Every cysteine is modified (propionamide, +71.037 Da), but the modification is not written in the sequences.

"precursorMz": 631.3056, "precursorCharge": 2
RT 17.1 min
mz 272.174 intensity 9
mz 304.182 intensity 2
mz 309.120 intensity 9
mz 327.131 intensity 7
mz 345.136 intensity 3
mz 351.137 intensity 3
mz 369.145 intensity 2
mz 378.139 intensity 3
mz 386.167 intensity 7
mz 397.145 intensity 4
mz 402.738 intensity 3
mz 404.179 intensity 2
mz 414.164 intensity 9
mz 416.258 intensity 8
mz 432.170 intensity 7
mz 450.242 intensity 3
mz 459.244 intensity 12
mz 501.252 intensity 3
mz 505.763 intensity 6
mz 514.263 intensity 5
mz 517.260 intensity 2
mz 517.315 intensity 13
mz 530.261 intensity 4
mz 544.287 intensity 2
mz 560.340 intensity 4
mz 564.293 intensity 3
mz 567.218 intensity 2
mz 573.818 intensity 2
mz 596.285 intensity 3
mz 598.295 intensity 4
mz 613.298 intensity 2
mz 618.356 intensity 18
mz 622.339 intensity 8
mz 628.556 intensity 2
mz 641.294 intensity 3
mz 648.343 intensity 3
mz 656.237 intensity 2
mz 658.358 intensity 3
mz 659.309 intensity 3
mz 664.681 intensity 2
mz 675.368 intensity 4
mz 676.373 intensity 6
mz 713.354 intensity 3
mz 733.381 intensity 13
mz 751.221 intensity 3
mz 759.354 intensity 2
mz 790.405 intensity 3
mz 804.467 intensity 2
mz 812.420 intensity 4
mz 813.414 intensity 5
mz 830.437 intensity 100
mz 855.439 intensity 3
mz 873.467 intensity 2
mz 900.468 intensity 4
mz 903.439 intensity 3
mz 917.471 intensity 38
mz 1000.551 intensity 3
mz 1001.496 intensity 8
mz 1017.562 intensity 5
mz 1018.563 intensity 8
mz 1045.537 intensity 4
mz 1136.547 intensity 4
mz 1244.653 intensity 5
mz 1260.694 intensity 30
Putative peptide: ESQSPDTTIQR
Estimated confidence: very high
Elemental formula: C50H84N16O22
Error: +1.6 ppm
Bonds covered: 7 of 10
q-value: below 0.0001
Species: Homo sapiens
Neutral mass: 1260.597 Da
Order taken from the database: E1-S2, I9-R11
Marked peaks: 830.44 is y(7), 917.47 is y(8), 618.36 is y(5), 517.32 is y(4), 733.38 is y(6), 459.24 is y(8)^2+, 414.16 is b(4)-18, 416.26 is y(3), 327.13 is b(3)-18, 432.17 is b(4), 813.41 is y(7)-17, 514.26 is y(9)-18^2+, 812.42 is y(7)-18, 1045.54 is y(9), 345.14 is b(3), 404.18 is a(4)

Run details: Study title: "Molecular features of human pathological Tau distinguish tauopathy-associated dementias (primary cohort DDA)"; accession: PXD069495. Derived from Homo sapiens. Sample details: material: cerebral cortex; clinical group: Alzheimer disease; extract: sarkosyl-insoluble fraction. Protease: trypsin. Acquisition was done on timsTOF Pro.